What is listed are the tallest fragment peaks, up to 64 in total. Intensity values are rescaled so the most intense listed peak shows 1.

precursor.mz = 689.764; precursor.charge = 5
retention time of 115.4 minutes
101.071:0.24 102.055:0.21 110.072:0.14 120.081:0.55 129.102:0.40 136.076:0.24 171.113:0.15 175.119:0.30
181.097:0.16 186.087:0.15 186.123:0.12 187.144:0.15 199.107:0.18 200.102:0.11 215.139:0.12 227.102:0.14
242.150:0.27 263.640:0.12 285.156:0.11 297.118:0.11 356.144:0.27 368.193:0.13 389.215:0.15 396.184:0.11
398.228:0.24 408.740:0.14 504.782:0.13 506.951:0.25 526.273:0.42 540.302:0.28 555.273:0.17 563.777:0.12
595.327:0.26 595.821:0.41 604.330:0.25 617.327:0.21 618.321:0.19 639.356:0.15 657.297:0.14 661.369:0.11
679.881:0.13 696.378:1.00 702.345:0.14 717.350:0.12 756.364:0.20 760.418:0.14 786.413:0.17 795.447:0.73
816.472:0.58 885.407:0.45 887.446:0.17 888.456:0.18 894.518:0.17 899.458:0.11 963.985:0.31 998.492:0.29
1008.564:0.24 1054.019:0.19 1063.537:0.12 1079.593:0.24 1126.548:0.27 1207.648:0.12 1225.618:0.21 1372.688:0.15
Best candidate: LQDHYVELQVFKAPEEPTIQANVVGIHVDR (very strong)
Modified residues: none | Formula: C155H242N42O47 | Calculated mass: 3443.7838 Da | Share of listed intensity explained: 77% | From protein: Cell surface glycoprotein MUC18 (Mcam, Q8R2Y2) | Residues: 125-154 | Observed mass: 3443.784 Da | Residues whose order the peaks leave open: L1-Q2, D3-Y5, K12-A13, P14-E15, P17-I19, V28-D29
Fragment matches:
696.378 → y6
795.447 → y7
120.081 → F immonium
885.407 → b7
526.273 → y4
595.821 → y11-NH3²⁺
963.985 → b16²⁺
175.119 → y1
998.492 → b8
540.302 → y10²⁺
242.150 → b2
356.144 → internal PEE
1126.548 → b9
595.327 → y11-H2O²⁺
604.330 → y11²⁺
506.951 → y14³⁺
1079.593 → y10
101.071 → Q immonium
398.228 → y7²⁺
1008.564 → y9
136.076 → Y immonium
1225.618 → b10
102.055 → E immonium
756.364 → b6
1054.019 → b18-H2O²⁺
199.107 → internal PT
786.413 → b13²⁺
894.518 → y8
181.097 → internal PT-H2O
1372.688 → b11
171.113 → internal GI
389.215 → y3
639.356 → y5
187.144 → internal TI-CO
186.087 → internal AN
657.297 → b5
110.072 → H immonium
227.102 → internal PE
504.782 → y9²⁺
563.777 → b9²⁺
1207.648 → y11
263.640 → y4²⁺
215.139 → internal TI
285.156 → internal ANV
200.102 → internal QA
899.458 → b15²⁺

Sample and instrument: The sample was obtained from Mus musculus. Experimental condition: genotype: wild type; material: lung; extract: integral membrane fraction (carbonate-extracted); time: adult. The proteins underwent trypsin digestion.